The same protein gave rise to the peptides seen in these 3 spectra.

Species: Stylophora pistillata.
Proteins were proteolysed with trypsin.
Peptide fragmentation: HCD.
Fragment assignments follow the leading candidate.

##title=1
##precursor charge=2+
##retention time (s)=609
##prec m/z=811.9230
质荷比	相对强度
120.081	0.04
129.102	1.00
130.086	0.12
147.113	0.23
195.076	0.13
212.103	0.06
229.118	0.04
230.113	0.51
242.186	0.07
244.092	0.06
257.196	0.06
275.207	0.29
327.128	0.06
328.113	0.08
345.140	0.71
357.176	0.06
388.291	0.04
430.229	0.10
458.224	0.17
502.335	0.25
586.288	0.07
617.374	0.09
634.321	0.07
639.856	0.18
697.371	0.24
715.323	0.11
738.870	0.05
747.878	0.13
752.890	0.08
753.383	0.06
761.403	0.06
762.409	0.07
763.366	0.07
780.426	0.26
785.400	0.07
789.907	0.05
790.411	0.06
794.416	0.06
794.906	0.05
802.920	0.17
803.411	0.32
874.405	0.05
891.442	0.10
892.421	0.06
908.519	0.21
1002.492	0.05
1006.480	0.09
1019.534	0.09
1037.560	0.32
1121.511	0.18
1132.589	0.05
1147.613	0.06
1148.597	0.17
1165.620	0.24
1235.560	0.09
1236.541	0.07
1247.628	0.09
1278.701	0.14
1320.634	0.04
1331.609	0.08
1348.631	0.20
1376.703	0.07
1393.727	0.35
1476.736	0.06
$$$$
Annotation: 147.11: y1 +K, 275.21: y2 +K, 388.29: y3 +L, 502.34: y4 +N, 780.43: y6 +YD, 908.52: y7 +K, 1037.56: y8 +E, 1165.62: y9 +Q, 1278.70: y10 +L, 639.86: y10++, 1393.73: y11 +D, 697.37: y11++, 761.40: y12++ +Q, 230.11: b2 +TQ, 345.14: b3 +D, 458.22: b4 +L, 586.29: b5 +Q, 715.32: b6 +E, 1006.48: b8 +KY, 1121.51: b9 +D, 1235.56: b10 +N, 1348.63: b11 +L, 1476.74: b12 +K, 738.87: b12++, 129.10: y1-H2O, 130.09: y1-NH3, 257.20: y2-H2O, 762.41: y6-H2O, 1147.61: y9-H2O, 1148.60: y9-NH3, 1376.70: y11-NH3, 752.89: y12-NH3++, 212.10: b2-H2O, 327.13: b3-H2O, 328.11: b3-NH3, 1331.61: b11-NH3, 430.23: a4, 1320.63: a11, 802.92: parent-H2O++, 803.41: parent-NH3++, 229.12: internal DL, 242.19: internal LK, 244.09: internal QD, 357.18: internal QDL
Peptide matches:
* TQDLQEKYDNLKK - 0.99

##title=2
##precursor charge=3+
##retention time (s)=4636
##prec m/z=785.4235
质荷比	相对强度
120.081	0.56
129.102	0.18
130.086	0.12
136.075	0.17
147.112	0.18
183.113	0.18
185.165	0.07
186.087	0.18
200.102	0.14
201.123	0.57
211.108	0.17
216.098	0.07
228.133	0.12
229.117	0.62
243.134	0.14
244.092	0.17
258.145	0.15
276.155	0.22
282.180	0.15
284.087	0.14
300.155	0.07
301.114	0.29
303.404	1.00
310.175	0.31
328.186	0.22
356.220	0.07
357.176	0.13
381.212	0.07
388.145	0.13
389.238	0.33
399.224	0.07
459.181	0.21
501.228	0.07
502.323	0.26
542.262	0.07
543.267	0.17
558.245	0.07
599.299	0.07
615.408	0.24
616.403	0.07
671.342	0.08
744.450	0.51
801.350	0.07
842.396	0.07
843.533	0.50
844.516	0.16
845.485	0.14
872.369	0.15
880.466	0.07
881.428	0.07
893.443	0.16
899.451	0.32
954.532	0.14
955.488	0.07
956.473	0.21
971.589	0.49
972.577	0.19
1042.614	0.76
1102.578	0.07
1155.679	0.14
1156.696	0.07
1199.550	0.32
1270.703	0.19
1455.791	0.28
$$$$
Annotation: 147.11: y1 +K, 276.16: y2 +E, 389.24: y3 +I, 502.32: y4 +L, 615.41: y5 +L, 744.45: y6 +E, 843.53: y7 +V, 971.59: y8 +Q, 1042.61: y9 +A, 1155.68: y10 +L, 1270.70: y11 +D, 1455.79: y13 +GQ, 229.12: b2 +EV, 328.19: b3 +V, 399.22: b4 +A, 543.27: b6 +GS, 671.34: b7 +Q, 899.45: b9 +DI, 956.47: b10 +G, 1199.55: b12 +QD, 129.10: y1-H2O, 130.09: y1-NH3, 258.15: y2-H2O, 211.11: b2-H2O, 310.18: b3-H2O, 381.21: b4-H2O, 881.43: b9-H2O, 201.12: a2, 186.09: internal GQ, 200.10: internal AQ, 216.10: internal SQ, 228.13: internal QV, 243.13: internal EL, 244.09: internal QD, 300.16: internal DLA, 301.11: internal GQD, 356.22: internal ELL, 357.18: internal QDI, 388.15: internal GSQD
Peptide matches:
* EVVAGSQDIGQDLAQVELLIEK - 0.99

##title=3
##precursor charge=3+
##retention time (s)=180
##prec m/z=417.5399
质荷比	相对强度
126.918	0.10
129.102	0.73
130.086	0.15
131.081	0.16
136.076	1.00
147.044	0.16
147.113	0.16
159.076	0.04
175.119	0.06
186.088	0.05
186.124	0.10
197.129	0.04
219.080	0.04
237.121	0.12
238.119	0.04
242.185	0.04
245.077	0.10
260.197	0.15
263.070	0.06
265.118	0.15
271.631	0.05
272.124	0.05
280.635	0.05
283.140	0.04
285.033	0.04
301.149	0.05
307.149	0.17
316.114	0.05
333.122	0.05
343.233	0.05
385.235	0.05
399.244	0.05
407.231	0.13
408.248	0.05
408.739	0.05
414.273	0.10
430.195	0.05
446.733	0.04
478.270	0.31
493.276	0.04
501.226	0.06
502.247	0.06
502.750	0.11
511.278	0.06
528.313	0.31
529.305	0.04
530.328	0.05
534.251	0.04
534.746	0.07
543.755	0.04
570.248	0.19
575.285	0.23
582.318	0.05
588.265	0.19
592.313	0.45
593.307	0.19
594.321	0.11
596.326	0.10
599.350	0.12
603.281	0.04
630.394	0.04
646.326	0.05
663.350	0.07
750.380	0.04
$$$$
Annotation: 147.11: y1 +K, 260.20: y2 +L, 407.23: y3 +M[+15.9949], 478.27: y4 +A, 592.31: y5 +N, 663.35: y6 +A, 750.38: y7 +S, 186.12: b2 +GK, 301.15: b3 +D, 430.20: b4 +E, 501.23: b5 +A, 588.27: b6 +S, 129.10: y1-H2O, 130.09: y1-NH3, 242.19: y2-H2O, 343.23: y3-CH4SO, 414.27: y4-CH4SO, 528.31: y5-CH4SO, 575.29: y5-NH3, 599.35: y6-CH4SO, 646.33: y6-NH3, 283.14: b3-H2O, 570.25: b6-H2O, 316.11: internal DEA, 333.12: internal NAM[+15.9949]
Peptide matches:
* GKDEASANAM[+15.9949]LK - 0.99

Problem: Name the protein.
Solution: Spectrin beta chain, non-erythrocytic 1 (SPTBN1, A0A2B4S1X7).

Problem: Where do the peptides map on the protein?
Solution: TQDLQEKYDNLKK (281-293), GKDEASANAMLK (335-346), EVVAGSQDIGQDLAQVELLIEK (432-453).

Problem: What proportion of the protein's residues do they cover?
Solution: They account for 47 of the protein's 1036 residues (5%).